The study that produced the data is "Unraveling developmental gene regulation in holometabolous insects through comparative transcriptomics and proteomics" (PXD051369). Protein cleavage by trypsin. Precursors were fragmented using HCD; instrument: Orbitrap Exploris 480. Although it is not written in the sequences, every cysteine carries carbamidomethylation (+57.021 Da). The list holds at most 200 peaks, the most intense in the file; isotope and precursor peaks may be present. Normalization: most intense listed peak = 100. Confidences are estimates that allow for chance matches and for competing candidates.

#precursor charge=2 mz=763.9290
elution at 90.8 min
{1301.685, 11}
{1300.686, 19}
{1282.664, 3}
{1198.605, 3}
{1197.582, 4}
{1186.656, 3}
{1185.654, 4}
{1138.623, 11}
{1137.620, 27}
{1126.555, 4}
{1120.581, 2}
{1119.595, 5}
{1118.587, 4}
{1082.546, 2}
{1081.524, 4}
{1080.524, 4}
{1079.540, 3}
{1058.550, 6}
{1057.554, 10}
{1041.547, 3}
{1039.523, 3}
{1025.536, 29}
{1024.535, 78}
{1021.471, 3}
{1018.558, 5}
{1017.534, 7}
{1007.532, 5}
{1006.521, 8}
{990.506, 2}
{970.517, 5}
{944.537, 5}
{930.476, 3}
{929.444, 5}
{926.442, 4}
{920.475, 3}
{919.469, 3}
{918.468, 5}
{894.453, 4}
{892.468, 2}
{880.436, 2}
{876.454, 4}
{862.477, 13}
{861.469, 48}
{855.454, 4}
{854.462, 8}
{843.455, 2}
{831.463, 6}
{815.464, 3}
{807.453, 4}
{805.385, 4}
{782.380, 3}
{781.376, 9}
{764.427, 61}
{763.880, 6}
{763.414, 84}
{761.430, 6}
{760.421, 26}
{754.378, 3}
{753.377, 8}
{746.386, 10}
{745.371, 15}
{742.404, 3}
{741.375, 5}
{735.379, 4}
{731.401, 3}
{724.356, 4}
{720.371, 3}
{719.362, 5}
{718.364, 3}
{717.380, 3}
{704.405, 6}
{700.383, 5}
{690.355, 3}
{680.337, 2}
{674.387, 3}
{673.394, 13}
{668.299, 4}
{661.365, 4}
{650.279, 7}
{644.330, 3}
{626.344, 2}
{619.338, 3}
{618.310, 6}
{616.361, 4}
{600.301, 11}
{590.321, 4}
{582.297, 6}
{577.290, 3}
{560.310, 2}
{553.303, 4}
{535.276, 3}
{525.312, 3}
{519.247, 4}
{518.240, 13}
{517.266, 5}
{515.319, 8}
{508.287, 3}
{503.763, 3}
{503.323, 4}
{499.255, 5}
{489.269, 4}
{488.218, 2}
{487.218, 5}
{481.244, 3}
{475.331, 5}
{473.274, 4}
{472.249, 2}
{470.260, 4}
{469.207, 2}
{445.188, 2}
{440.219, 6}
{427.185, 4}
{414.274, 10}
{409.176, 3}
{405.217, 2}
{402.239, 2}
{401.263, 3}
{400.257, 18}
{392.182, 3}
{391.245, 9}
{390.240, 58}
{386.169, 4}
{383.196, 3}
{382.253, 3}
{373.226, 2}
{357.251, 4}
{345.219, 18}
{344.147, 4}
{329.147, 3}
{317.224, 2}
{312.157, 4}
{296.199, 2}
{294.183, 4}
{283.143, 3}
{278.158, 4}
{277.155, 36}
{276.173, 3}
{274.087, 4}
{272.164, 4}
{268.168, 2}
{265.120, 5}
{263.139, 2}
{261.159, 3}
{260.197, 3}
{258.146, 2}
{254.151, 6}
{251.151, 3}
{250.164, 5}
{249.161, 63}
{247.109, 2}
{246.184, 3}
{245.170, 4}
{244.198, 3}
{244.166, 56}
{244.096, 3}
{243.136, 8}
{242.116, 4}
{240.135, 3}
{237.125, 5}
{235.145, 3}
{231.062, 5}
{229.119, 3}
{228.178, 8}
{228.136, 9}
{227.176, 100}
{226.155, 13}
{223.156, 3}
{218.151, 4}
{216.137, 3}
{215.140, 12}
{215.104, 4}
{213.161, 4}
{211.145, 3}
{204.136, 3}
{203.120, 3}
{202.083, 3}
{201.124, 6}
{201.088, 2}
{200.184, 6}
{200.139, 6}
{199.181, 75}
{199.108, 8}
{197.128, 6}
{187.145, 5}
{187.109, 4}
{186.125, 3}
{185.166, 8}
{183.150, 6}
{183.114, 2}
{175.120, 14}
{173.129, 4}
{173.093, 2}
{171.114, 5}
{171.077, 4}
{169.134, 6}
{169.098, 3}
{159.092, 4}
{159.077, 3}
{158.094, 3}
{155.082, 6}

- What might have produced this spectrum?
  LLYIYTSGTTGLPK, 99%

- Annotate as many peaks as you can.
  227.18	b2
1024.54	y10
199.18	a2
249.16	int(LY-CO)
390.24	b3
244.17	y2
861.47	y9
277.16	int(LY)
1025.54	y10 13C
1137.62	y11
760.42	y8
1300.69	y12
673.39	y7
862.48	y9 13C
226.16	y2-H2O
1138.62	y11 13C
1301.69	y12 13C
414.27	y4
391.25	b3 13C
228.18	b2 13C
1006.52	y10-H2O
854.46	b7
515.32	y5
254.15	int(TGL-H2O)
440.22	int(YIY)
200.18	a2 13C
761.43	y8 13C
183.15	int(LP-CO)
475.33	a4
237.13	int(YT-CO)
1119.60	y11-H2O
1007.53	y10-H2O 13C
250.16	int(LY-CO) 13C
265.12	int(YT)
171.11	int(GL)
616.36	y6
553.30	int(LYIY)
245.17	y2 13C
357.25	y3
278.16	int(LY) 13C
272.16	int(TGL)
503.32	b4
211.15	int(LP)
742.40	y8-H2O
159.08	int(GT)
503.76	y10-H2O^2
1282.66	y12-H2O
409.18	int(YTSG)
843.46	y9-H2O
560.31	y11-H2O^2
268.17	int(GLP)
247.11	int(YT-H2O)
1120.58	y11-NH3

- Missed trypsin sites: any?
  No.

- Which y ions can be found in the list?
  y2, y3, y4, y5, y6, y7, y8, y9, y10, y11 and y12.

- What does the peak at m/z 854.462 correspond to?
  The ion b7 accounts for m/z 854.462: the first 7 residues (LLYIYTS), charge 1+.